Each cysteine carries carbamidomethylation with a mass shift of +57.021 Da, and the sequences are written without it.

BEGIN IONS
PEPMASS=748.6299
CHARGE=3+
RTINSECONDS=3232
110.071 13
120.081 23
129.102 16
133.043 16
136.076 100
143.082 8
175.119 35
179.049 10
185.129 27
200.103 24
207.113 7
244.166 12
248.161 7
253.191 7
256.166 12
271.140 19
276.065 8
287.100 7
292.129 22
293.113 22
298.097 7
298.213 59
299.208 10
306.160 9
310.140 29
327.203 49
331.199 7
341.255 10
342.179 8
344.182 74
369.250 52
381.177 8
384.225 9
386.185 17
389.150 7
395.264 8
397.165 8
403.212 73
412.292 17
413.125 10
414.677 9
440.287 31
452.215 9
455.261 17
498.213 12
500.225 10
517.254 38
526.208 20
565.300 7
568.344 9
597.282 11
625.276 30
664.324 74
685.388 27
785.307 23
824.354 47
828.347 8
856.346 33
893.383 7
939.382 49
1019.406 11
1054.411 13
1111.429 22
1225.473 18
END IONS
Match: LDCHVCAYNGDN[Deamidated]CFNPMR
Estimated confidence: near certain
Molecular formula: C91H134N28O31S4; Calculated mass: 2242.8653 Da; Error: +1.2 ppm; Intensity explained: 54%; Source protein: Ly-6/neurotoxin-like protein 1 (LYNX1, P0DP58); Protein positions: 21-38; Neutral mass: 2242.868 Da
Fragment ions:
immonium H 110.071
immonium F 120.081
immonium C(cam) 133.043
immonium Y 136.076
y1 175.119
internal DC 276.065
internal NGD 287.100
internal CH 298.097
y2 306.160
y3-NH3 386.185
b3 389.150
internal CHV 397.165
y3 403.212
internal DCH 413.125
a4 498.213
y4-NH3 500.225
y4 517.254
b4 526.208
a5 597.282
b5 625.276
y5 664.324
b6 785.307
y6 824.354
a7 828.347
b7 856.346
y7 939.382
b8 1019.406
y8 1054.411
y9 1111.429
y10 1225.473

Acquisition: Taxonomy: Homo sapiens. Fragmentation by HCD.